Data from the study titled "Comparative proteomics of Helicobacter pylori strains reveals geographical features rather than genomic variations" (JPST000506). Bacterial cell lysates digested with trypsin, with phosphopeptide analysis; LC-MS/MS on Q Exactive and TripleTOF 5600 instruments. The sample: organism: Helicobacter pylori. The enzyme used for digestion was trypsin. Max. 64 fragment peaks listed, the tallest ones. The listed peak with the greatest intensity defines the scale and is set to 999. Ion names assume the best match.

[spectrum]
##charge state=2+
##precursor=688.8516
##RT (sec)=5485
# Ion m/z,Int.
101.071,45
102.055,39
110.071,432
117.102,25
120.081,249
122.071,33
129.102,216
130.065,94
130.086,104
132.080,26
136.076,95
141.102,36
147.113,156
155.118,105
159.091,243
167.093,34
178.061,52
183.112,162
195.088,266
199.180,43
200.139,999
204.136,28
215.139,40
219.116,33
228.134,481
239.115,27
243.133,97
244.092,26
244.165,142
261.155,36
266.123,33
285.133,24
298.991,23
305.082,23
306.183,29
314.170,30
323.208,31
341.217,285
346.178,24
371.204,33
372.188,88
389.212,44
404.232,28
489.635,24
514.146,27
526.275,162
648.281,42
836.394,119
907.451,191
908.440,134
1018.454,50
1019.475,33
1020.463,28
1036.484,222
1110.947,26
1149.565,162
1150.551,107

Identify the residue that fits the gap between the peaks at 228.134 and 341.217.
Peak-to-peak difference 113.083; matches leucine or isoleucine (L/I), residue mass 113.084.

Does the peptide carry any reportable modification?
The answer is no.

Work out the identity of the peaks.
* 101.071 = Q immonium
* 102.055 = E immonium
* 110.071 = H immonium
* 120.081 = F immonium
* 129.102 = y1-H2O
* 130.086 = y1-NH3
* 136.076 = Y immonium
* 147.113 = y1
* 200.139 = a2
* 215.139 = internal LE-CO
* 228.134 = b2
* 243.133 = internal LE
* 261.155 = y2
* 266.123 = internal HQ
* 314.170 = internal LEA
* 323.208 = b3-H2O
* 341.217 = b3
* 371.204 = y3-H2O
* 372.188 = y3-NH3
* 389.212 = y3
* 526.275 = y4
* 836.394 = y6
* 1036.484 = y8
* 1149.565 = y9

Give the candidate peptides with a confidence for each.
NLLEAFYHQNK
Posterior probability: 99%

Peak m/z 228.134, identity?
You are looking at b2 at m/z 228.134, which corresponds to the first 2 residues (NL), charge 1+.

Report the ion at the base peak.
The ion a2 accounts for m/z 200.139: the first 2 residues (NL), charge 1+, minus CO.

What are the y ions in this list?
y1, y2, y3, y4, y6, y8 and y9.

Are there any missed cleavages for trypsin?
None present.